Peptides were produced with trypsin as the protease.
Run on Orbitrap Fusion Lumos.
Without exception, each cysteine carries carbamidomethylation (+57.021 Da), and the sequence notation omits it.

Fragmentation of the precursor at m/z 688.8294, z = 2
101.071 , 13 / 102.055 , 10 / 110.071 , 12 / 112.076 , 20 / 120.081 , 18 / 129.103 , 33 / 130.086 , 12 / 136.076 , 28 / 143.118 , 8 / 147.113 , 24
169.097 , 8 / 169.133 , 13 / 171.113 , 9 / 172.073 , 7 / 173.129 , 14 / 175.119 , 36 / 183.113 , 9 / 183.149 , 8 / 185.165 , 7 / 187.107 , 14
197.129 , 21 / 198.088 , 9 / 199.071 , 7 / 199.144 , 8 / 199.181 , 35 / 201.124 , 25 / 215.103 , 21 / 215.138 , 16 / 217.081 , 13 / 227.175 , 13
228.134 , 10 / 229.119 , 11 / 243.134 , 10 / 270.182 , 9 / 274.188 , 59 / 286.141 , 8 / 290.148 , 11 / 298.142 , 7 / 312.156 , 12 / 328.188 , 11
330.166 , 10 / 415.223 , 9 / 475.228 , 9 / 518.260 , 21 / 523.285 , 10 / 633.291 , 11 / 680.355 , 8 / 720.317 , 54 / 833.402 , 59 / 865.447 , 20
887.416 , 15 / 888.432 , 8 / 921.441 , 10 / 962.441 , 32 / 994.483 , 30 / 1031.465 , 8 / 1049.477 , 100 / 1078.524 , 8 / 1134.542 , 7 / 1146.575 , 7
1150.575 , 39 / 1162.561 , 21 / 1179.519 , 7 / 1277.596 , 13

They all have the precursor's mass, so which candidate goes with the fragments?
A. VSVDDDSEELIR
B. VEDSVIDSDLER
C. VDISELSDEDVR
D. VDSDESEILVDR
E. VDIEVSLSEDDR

Option C, VDISELSDEDVR. b and y ions matched in the spectrum: 3 for A, 3 for B, 13 for C, 5 for D and 7 for E.

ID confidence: 0.99
Assignments:
- 102.055: imm(E)
- 173.129: int IS-CO
- 175.119: y1
- 183.113: int IS-H2O
- 187.107: a2
- 199.071: int SE-H2O
- 201.124: int IS
- 215.103: b2
- 215.138: int EL-CO
- 217.081: int SE
- 229.119: int DI
- 243.134: int EL
- 274.188: y2
- 312.156: int ISE-H2O
- 328.188: b3
- 330.166: int ISE
- 415.223: b4
- 518.260: y4
- 633.291: y5
- 720.317: y6
- 833.402: y7
- 962.441: y8
- 1031.465: y9-H2O
- 1049.477: y9
- 1162.561: y10
- 1277.596: y11